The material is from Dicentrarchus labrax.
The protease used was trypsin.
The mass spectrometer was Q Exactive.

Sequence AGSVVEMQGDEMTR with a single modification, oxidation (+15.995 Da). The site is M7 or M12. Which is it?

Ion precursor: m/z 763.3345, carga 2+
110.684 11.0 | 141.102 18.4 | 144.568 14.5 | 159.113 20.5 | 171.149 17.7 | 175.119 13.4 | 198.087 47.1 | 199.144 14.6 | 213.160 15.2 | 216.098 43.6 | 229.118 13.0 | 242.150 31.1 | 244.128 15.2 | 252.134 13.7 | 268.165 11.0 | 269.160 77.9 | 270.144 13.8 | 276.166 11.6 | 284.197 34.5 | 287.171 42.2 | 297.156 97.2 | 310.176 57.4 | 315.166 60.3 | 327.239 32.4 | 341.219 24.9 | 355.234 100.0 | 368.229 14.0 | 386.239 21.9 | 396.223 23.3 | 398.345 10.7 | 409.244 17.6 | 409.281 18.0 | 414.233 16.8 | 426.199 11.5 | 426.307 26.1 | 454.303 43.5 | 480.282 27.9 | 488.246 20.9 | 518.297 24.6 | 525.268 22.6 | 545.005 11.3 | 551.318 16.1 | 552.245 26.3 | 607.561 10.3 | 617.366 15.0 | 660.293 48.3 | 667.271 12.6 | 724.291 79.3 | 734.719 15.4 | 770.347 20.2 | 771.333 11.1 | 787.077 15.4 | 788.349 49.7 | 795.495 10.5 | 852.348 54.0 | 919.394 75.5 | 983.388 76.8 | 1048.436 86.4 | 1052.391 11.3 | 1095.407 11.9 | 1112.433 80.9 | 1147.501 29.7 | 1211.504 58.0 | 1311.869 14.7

Compatible with y4 at 552.245, y6 at 724.291 and y7 at 852.348: M12. Not compatible: M7. Site: M12. Peptide: AGSVVEMQGDEM[+15.9949]TR.

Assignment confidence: 0.99
Peak annotations: 297.156 (b4-H2O), 1048.436 (y9-CH4SO), 1112.433 (y9), 724.291 (y6), 983.388 (y8), 919.394 (y8-CH4SO), 315.166 (b4), 1211.504 (y10), 852.348 (y7), 788.349 (y7-CH4SO), 660.293 (y6-CH4SO), 198.087 (b3-H2O), 216.098 (b3), 287.171 (a4), 1147.501 (y10-CH4SO), 552.245 (y4), 396.223 (b5-H2O), 525.268 (b6-H2O), 386.239 (a5), 488.246 (y4-CH4SO), 414.233 (b5), 244.128 (internal-GSV), 175.119 (y1), 667.271 (y5), 1095.407 (y9-NH3), 276.166 (y2)